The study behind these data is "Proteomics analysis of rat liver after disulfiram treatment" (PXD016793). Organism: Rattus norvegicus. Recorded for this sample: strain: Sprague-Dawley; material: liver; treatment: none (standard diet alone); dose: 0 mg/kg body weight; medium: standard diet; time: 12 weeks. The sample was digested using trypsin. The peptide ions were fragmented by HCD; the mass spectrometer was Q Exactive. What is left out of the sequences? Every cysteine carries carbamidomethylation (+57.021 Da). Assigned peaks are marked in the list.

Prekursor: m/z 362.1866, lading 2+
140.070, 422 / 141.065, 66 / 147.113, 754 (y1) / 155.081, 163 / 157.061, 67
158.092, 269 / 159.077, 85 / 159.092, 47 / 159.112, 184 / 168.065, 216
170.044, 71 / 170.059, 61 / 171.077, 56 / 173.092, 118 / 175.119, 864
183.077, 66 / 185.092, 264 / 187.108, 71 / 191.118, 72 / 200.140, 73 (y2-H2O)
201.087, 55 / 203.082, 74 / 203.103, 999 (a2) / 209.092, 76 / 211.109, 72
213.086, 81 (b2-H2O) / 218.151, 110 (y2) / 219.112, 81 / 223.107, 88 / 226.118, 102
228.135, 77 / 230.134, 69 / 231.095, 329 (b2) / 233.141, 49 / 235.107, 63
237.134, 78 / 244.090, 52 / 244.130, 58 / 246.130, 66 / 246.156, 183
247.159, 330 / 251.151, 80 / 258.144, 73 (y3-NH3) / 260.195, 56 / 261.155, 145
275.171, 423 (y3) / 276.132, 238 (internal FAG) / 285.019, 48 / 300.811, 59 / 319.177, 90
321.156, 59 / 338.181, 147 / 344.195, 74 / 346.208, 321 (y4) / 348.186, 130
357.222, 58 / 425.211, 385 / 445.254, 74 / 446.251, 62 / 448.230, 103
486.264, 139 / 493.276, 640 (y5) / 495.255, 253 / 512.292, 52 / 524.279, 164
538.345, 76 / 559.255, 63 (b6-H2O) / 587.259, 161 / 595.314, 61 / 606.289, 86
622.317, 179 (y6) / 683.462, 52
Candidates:
* TEFAGAK	confident
PTMs: none
Formula: C32H50N8O11
Precursor mass error: -1.7 ppm
Backbone bonds with an ion: 6 of 6
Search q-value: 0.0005
Protein's organism: Rattus norvegicus
Precursor neutral mass: 722.359 Da
Order not fixed by the main ion series: none